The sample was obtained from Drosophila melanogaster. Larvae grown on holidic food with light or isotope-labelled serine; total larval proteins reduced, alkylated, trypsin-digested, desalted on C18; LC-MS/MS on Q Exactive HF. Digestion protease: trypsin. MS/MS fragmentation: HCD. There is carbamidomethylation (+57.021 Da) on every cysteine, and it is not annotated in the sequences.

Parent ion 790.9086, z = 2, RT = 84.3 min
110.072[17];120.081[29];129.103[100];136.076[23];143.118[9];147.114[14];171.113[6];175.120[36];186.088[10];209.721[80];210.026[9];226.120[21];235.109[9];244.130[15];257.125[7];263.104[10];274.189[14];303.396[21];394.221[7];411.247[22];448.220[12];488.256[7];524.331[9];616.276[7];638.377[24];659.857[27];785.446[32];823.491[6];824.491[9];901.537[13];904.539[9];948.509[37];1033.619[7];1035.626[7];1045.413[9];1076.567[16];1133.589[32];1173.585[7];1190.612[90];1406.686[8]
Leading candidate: FDKGGQYFNIHVR, probability 99%
Calculated monoisotopic mass: 1579.7896 Da
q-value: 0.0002
Order not fixed by the main ion series: F1-D2
Labelled peaks:
H immonium: 110.072
F immonium: 120.081
Y immonium: 136.076
y1: 175.120
int(GQ): 186.088
a2: 235.109
int(DK): 244.130
b2: 263.104
y2: 274.189
y3-NH3: 394.221
y3: 411.247
b4: 448.220
y4: 524.331
b6-NH3: 616.276
y5: 638.377
y11²⁺: 659.857
y6: 785.446
y7: 948.509
y8: 1076.567
y9: 1133.589
y10-NH3: 1173.585
y10: 1190.612
b12: 1406.686